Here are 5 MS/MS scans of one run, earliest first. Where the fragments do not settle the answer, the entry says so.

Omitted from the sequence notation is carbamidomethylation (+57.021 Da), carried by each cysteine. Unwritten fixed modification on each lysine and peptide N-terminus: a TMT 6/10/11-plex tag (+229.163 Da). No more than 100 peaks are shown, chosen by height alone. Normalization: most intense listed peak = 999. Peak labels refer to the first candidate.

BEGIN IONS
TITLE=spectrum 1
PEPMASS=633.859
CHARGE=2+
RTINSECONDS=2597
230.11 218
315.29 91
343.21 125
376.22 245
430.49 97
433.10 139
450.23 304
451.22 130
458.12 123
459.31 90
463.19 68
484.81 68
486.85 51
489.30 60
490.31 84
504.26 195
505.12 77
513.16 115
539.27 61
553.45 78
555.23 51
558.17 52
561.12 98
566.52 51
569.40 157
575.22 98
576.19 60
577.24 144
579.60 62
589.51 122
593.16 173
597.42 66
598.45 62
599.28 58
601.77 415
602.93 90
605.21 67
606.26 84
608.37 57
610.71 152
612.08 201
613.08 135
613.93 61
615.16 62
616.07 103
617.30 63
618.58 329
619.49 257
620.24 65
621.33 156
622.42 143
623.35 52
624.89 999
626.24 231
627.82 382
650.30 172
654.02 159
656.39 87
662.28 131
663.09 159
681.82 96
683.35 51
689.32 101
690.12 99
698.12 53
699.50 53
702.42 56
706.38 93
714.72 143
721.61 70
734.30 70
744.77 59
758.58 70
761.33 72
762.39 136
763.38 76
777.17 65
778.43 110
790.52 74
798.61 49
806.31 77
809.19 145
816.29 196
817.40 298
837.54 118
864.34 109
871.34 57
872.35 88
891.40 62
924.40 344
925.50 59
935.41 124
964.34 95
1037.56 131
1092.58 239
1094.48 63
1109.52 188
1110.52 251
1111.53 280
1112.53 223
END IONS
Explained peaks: 315.29: a(1), 343.21: b(1), 376.22: y(1), 577.24: y(3), 624.89: precursor-H2O²⁺, 689.32: y(4)-NH3, 706.38: y(4), 837.54: y(5), 891.40: b(6), 924.40: y(6), 925.50: y(6)+i
Possible sequences:
* ISMENSK (0.80)

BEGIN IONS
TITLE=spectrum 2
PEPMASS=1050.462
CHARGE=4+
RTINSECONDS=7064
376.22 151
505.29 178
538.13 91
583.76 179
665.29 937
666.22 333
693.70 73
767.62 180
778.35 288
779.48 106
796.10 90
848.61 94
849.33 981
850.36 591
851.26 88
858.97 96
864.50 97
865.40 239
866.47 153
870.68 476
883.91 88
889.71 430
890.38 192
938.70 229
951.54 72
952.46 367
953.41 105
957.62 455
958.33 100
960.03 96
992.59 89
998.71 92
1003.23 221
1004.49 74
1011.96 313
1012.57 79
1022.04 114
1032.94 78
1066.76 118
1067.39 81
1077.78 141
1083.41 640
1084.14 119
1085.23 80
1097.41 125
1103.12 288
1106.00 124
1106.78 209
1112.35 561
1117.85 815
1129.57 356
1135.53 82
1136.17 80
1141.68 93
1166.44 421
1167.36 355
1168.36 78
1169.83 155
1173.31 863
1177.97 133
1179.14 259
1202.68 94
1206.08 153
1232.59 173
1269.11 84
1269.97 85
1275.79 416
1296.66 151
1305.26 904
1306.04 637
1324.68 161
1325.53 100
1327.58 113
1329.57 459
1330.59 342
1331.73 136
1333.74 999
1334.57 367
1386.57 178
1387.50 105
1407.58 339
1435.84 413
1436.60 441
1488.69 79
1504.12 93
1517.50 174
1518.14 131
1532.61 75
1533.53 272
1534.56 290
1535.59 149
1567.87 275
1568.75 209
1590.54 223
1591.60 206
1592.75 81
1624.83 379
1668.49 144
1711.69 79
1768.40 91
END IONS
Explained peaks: 376.22: y(1), 505.29: y(2), 665.29: y(3), 666.22: y(3)+i, 693.70: b(10)²⁺, 778.35: y(4), 779.48: y(4)+i, 849.33: b(5), 850.36: b(5)+i, 865.40: y(5), 866.47: y(5)+i, 870.68: y(21)³⁺, 889.71: y(22)³⁺, 938.70: y(23)³⁺, 952.46: y(6), 953.41: y(6)+i, 957.62: y(24)³⁺, 1011.96: y(25)³⁺, 1067.39: b(17)²⁺, 1097.41: y(17)²⁺, 1103.12: b(18)²⁺, 1166.44: b(8), 1167.36: b(8)+i, 1177.97: y(18)²⁺, 1206.08: y(19)²⁺, 1305.26: y(21)²⁺, 1324.68: y(22)-H2O²⁺, 1329.57: b(9), 1330.59: b(9)+i, 1333.74: y(22)²⁺, 1386.57: b(10), 1387.50: b(10)+i, 1407.58: y(23)²⁺, 1435.84: y(24)²⁺, 1532.61: b(25)²⁺, 1533.53: b(11), 1534.56: b(11)+i, 1567.87: b(26)²⁺
Possible sequences:
* CDLCAPGYYGFGPTGCQACQCSHEGALSSLCEK (0.99)
PTMs: only the fixed ones | Bond coverage: 19 of 32 | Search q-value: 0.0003

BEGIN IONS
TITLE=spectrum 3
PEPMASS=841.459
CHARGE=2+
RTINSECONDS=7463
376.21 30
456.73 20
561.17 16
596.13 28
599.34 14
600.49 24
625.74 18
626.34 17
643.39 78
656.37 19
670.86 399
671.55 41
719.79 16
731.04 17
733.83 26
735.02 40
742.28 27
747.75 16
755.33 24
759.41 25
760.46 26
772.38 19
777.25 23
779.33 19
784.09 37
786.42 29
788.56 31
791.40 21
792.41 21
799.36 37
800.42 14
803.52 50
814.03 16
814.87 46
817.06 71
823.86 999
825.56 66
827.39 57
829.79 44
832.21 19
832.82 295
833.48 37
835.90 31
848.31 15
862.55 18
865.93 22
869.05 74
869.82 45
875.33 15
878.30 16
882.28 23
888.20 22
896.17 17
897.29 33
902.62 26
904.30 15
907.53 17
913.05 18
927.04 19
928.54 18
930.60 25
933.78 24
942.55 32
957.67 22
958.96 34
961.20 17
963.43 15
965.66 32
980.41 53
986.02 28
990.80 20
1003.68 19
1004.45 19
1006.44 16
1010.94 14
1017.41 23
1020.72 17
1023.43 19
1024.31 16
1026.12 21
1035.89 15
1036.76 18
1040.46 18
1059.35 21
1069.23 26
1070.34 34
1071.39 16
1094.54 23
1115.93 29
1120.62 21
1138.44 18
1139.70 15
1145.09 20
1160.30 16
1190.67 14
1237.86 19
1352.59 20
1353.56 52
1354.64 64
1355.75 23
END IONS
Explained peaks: nothing assigned
Possible sequences: no confident match

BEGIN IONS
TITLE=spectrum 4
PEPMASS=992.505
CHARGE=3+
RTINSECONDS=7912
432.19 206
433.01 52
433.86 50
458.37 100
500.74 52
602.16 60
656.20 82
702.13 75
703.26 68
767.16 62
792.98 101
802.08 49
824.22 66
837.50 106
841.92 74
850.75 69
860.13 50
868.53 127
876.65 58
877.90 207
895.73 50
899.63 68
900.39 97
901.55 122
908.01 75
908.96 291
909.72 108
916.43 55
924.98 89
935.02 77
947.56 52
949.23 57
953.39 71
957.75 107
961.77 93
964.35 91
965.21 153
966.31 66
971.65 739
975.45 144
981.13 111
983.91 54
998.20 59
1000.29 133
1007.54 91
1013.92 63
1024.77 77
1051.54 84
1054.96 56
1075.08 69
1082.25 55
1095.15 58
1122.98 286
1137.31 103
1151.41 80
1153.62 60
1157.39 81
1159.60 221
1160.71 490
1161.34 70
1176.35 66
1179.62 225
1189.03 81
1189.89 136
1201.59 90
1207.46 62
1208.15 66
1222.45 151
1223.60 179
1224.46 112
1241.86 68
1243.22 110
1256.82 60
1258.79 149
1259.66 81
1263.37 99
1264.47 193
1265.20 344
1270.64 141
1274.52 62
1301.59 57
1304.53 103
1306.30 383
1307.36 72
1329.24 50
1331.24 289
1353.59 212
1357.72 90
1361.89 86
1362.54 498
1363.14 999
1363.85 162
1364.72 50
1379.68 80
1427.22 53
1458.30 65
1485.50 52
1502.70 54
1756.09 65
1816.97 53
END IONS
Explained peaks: nothing assigned
Possible sequences: no reliable match

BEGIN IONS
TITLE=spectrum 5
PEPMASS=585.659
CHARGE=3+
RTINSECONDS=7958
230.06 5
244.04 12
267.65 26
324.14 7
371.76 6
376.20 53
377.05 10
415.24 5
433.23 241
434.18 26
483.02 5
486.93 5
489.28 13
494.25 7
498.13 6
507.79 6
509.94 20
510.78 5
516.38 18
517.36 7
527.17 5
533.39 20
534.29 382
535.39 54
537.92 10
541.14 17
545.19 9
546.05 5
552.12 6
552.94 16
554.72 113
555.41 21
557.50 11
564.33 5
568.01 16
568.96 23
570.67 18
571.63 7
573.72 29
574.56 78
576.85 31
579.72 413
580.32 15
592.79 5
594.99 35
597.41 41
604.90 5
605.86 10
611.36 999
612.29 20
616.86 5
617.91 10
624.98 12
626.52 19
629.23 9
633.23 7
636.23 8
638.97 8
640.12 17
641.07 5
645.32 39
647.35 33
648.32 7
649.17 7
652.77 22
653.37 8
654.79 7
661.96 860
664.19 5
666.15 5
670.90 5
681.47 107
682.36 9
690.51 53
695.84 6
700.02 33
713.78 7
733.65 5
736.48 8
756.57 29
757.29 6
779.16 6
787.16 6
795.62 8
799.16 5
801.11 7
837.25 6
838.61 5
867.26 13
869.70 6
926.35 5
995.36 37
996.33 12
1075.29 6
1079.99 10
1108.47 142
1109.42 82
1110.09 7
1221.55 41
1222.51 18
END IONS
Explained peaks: nothing assigned
Possible sequences: not identified

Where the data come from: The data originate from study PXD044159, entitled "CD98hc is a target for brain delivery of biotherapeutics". The sample under study is from Homo sapiens. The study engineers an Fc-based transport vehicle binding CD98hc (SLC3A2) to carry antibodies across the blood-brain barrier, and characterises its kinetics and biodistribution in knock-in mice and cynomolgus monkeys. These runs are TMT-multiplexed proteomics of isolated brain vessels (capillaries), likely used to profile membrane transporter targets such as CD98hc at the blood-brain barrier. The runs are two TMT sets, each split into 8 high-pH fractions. The protein sample was treated with trypsin for digestion. The instrument in this experiment was Orbitrap Fusion; ions were fragmented by CID. Fragment masses are of low resolution, good to about 0.5 m/z.